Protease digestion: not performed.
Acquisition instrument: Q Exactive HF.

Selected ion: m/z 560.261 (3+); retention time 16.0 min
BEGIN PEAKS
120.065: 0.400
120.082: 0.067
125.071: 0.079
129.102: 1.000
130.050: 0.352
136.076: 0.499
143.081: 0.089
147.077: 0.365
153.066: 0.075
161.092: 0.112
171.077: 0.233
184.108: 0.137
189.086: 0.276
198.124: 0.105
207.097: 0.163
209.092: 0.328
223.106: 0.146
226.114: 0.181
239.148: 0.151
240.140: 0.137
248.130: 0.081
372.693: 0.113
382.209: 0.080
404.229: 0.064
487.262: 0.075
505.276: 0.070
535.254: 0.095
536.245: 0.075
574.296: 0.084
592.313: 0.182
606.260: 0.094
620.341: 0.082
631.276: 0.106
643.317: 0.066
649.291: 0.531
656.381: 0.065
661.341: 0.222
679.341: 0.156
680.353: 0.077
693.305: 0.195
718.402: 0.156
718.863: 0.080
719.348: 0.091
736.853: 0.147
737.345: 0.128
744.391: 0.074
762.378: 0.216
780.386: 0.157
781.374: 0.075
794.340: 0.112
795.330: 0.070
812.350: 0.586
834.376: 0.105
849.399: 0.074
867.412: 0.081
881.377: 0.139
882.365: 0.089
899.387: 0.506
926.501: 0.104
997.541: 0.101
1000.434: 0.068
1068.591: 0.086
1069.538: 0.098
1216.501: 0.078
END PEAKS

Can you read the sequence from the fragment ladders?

A precursor at m/z 560.261 with charge 3+ means a neutral mass of 1677.761 Da.

y ladder (C-terminus first), start = water + proton (19.018):
y1 120.065: +101.047 = T
y2 207.097: +87.032 = S
y(n) 535.254: +328.157 = residues left unassigned
y(n) 649.291: +114.037 = N
y(n) 812.350: +163.059 = Y
y(n) 899.387: +87.037 = S
y(n) 1000.434: +101.047 = T
Gap between the last y ion and the whole peptide (MH+): 678.33 = residues left unassigned

Here is the b series, read from the N-terminus and starting from a proton (1.007):
b(n) 404.229: +403.222 = residues left unassigned
b(n) 505.276: +101.047 = T
b(n) 592.313: +87.037 = S
b(n) 679.341: +87.028 = S
b(n) 780.386: +101.045 = T
b(n) 867.412: +87.026 = S

Reading, N- to C-terminus: <gap 403.222>TSSTSYN<gap 328.157>ST (unresolved stretches are given as masses).

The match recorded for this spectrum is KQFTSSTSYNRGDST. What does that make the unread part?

KQF accounts for the 403.222 gap (calc. 403.222).
RGD accounts for the 328.157 gap (calc. 328.150).
Calculated mass 1677.759 Da; observed 1677.761 Da.

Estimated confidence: very strong
Assigned peaks: y1 (120.065), imm. Y (136.076), y2-H2O (189.086), y2 (207.097), b2-H2O (239.148), b3 (404.229), b4-H2O (487.262), b4 (505.276), y5 (535.254), b5-H2O (574.296), b5 (592.313), y6-H2O (631.276), y6 (649.291), b6-H2O (661.341), b6 (679.341), b6 iso1 (680.353), b13^2 (736.853), b13^2 iso1 (737.345), b7-H2O (762.378), b7 (780.386), y7-H2O (794.340), y7-NH3 (795.330), y7 (812.350), b8-H2O (849.399), b8 (867.412), y8-H2O (881.377), y8-NH3 (882.365), y8 (899.387), y9 (1000.434)